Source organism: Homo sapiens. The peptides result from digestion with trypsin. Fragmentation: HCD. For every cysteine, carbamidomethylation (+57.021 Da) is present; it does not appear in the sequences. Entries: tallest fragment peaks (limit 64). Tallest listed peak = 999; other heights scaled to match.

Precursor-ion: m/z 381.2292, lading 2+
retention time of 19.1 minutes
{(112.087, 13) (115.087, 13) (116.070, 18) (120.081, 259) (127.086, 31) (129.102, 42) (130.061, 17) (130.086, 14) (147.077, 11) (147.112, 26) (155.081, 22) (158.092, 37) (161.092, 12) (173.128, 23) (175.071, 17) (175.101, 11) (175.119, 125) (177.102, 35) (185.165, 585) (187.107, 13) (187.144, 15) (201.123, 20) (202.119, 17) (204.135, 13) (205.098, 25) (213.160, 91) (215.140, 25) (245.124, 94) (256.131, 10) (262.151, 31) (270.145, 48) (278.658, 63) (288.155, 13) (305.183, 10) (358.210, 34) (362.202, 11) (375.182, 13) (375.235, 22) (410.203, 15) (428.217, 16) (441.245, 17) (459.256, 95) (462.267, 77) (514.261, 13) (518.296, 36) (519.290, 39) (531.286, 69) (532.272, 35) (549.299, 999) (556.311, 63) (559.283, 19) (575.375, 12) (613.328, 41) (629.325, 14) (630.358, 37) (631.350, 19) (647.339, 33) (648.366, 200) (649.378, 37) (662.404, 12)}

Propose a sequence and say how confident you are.
LVSSLSR
Estimated probability: 99%

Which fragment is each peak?
112.09 → Imm-R-NH3
147.08 → int. SS-CO
158.09 → y1-NH3
173.13 → int. SL-CO
175.07 → int. SS
175.12 → y1
185.17 → a2
187.11 → int. VS
201.12 → int. SL
213.16 → b2
245.12 → y2-NH3
262.15 → y2
270.15 → int. SSL-H2O
288.16 → int. SSL
358.21 → y3-NH3
375.24 → y3
462.27 → y4
531.29 → y5-H2O
532.27 → y5-NH3
549.30 → y5
630.36 → y6-H2O
648.37 → y6

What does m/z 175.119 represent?
Assignment for m/z 175.119: y1, i.e. the last residue (R), charge 1+.

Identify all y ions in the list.
y1, y2, y3, y4, y5 and y6.